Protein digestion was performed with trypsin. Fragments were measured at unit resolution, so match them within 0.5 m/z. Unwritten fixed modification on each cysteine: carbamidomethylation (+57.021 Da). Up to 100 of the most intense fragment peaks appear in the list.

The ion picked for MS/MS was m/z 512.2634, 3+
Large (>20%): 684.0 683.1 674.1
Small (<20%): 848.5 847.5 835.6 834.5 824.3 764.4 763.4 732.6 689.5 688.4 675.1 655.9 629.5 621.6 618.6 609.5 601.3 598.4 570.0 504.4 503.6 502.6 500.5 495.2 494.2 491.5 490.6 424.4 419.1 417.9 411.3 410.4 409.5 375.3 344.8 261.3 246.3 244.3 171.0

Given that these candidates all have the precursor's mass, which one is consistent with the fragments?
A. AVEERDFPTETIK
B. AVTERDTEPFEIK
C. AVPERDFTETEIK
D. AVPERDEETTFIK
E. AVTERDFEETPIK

Chosen: A (AVEERDFPTETIK).

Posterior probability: 99%
Assignments:
y6 688.4
y6^2 344.8
y10^2 618.6
y11^2 683.1
y12^2 732.6
b2 171.0
b7 847.5
b7^2 424.4
y11-H2O^2 674.1
y6 isotope 689.5
b7 isotope 848.5